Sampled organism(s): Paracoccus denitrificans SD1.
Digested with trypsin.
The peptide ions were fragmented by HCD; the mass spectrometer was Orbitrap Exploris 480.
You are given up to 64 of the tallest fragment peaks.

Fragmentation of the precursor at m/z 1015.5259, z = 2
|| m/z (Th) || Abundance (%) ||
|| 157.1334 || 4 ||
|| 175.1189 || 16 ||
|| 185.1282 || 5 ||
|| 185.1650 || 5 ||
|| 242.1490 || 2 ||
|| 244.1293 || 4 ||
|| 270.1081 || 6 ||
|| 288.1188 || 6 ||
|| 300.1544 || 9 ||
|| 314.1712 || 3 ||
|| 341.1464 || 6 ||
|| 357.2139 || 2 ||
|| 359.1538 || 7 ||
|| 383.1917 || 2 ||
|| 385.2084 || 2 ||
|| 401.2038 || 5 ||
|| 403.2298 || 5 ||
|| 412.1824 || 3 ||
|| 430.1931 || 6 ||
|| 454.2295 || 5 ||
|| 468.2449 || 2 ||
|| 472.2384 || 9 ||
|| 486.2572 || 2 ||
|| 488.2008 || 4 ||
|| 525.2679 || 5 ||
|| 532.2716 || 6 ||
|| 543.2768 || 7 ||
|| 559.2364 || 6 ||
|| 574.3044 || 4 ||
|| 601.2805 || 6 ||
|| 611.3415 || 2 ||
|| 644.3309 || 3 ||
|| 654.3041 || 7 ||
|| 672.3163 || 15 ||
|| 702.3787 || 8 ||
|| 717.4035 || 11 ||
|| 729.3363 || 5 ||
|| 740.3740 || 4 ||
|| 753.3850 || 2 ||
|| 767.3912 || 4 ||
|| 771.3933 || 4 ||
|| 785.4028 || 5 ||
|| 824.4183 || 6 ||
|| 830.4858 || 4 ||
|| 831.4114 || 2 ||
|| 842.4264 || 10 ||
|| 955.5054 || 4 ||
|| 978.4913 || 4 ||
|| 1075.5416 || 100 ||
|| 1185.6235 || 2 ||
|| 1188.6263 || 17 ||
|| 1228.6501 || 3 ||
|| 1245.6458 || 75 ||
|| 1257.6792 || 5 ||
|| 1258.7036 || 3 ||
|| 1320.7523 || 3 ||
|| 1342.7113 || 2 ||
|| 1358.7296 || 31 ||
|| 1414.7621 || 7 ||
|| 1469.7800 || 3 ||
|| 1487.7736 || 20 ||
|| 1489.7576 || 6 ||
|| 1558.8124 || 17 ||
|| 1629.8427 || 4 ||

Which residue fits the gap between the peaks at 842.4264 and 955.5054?
They sit 113.0790 apart, and that matches leucine or isoleucine (L/I) (residue mass 113.0841).

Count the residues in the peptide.
The peptide has 19 residues.

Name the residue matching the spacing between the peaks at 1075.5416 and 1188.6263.
Taking the difference yields 113.0847, in agreement with leucine or isoleucine (L/I), residue mass 113.0841.

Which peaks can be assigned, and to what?
175.1189 y1 +R, 403.2298 y3 +LD, 532.2716 y4 +E, 702.3787 y6 +AV, 831.4114 y7 +E, 978.4913 y8 +F, 1075.5416 y9 +P, 1188.6263 y10 +L, 1245.6458 y11 +G, 1358.7296 y12 +L, 1487.7736 y13 +E, 1558.8124 y14 +A, 1629.8427 y15 +A, 185.1282 b2 +LA, 300.1544 b3 +D, 401.2038 b4 +T, 472.2384 b5 +A, 543.2768 b6 +A, 672.3163 b7 +E, 785.4028 b8 +L, 842.4264 b9 +G, 955.5054 b10 +L, 771.3933 y14-17^2, 383.1917 b4-18, 454.2295 b5-18, 525.2679 b6-18, 654.3041 b7-18, 767.3912 b8-18, 824.4183 b9-18, 157.1334 a2, 244.1293 int TAA, 270.1081 int ADT-18, 288.1188 int ADT, 314.1712 int AEL, 359.1538 int ADTA, 385.2084 int AAEL

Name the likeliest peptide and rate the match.
LADTAAELGLPFEAVELDR - very strong

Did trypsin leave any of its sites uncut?
None present.

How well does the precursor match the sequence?
Calc. m/z 1015.5257, error +0.2 ppm.

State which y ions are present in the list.
y1, y3, y4, y6, y7, y8, y9, y10, y11, y12, y13, y14 and y15.

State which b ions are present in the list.
b2, b3, b4, b5, b6, b7, b8, b9 and b10.